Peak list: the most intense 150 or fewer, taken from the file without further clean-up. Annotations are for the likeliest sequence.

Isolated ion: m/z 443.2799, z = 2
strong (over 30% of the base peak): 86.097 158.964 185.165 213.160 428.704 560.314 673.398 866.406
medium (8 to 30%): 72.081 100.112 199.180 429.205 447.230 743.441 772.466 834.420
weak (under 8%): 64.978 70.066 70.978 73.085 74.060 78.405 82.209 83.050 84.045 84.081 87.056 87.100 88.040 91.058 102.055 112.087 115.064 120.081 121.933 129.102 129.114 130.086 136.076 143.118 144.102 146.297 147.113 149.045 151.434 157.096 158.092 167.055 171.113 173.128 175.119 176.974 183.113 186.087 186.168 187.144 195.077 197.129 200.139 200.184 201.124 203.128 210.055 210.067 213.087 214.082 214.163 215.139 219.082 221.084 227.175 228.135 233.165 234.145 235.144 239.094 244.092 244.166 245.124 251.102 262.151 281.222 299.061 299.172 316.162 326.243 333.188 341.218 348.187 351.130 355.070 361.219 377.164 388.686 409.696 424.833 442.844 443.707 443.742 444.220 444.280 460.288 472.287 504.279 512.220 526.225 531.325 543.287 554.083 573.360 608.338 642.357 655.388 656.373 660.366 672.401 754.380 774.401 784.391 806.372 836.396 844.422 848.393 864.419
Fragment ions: 72.081 imm V, 73.085 imm V 13C, 86.097 imm L/I, 87.056 imm N, 87.100 imm L/I 13C, 112.087 imm R-NH3, 129.114 imm R, 158.092 y1-NH3, 175.119 y1, 185.165 a2, 186.087 internal-NA, 186.168 a2 13C, 199.180 internal-LL-CO, 200.139 internal-LN-CO, 200.184 internal-LL-CO 13C, 213.160 b2, 214.163 b2 13C, 227.175 internal-LL, 228.135 internal-LN, 245.124 y2-NH3, 262.151 y2, 299.172 internal-LNA, 316.162 y3-NH3, 326.243 b3, 333.188 y3, 341.218 internal-LLN, 447.230 y4, 543.287 y5-NH3, 560.314 y5, 655.388 y6-H2O, 656.373 y6-NH3, 673.398 y6, 772.466 y7
Suggested sequence: LVLLNASR (almost certain, 99%)
Chemical formula: C39H72N12O11
Precursor error: +1.0 ppm
Explained intensity: 59%
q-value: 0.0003
Stretches of unproven order: none

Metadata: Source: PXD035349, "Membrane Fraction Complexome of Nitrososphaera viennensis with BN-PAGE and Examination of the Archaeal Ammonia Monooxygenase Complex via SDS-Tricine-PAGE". The sample analysed here came from Nitrososphaera viennensis EN76. enzyme=trypsin. Spectra were acquired on Q Exactive HF. Where isotope peaks gave a fragment's charge, it was converted to its singly charged m/z.